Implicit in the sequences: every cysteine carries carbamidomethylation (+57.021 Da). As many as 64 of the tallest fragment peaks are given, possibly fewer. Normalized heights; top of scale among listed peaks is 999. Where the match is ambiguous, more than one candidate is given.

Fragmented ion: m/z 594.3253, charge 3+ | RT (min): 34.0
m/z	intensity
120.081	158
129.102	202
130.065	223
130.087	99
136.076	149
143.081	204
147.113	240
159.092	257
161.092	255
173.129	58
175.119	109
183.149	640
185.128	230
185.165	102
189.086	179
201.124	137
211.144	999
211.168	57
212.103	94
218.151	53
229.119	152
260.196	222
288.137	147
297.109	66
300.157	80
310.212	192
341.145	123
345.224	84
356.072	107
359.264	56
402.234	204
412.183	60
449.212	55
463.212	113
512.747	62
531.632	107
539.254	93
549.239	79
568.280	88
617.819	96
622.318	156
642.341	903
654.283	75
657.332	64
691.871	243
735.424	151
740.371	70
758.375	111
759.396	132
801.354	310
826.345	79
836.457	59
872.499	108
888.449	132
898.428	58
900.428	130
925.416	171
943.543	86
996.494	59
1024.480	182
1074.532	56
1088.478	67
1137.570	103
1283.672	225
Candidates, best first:
1) STPLVPNEAHYNVVLK [very high, 99%]
Modifications: none
Error: +1.2 ppm
Explained intensity: 34%
Backbone bonds with an ion: 8 of 15
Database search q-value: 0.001
Source protein: Aspartic proteinase-like protein 2 (OLEA9_A082196, A0A8S0QS57)
Residues: 270-285
Species: Olea europaea
Stretches of unproven order: S1-T2, P3-L4, P6-E8, H10-V13
Fragment assignments: [(147.11, "y(1)"), (260.20, "y(2)"), (359.26, "y(3)"), (872.50, "y(7)"), (943.54, "y(8)"), (1283.67, "y(11)"), (642.34, "y(11)^2+"), (691.87, "y(12)^2+"), (531.63, "y(14)^3+"), (189.09, "b(2)"), (129.10, "y(1)-H2O"), (130.09, "y(1)-NH3"), (161.09, "a(2)"), (310.21, "int(PLV)"), (341.15, "int(PNE)"), (412.18, "int(PNEA)"), (549.24, "int(PNEAH)"), (136.08, "imm. Y")]

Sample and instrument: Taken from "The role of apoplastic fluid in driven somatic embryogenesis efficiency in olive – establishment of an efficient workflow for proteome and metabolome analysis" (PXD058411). Sample: Olea europaea subsp. europaea. Experimental condition: strain: cultivar Galega vulgar, embryogenic line; material: conditioned culture medium (secretome). Enzymatic digestion was performed using trypsin. Instrument: Orbitrap Exploris 240.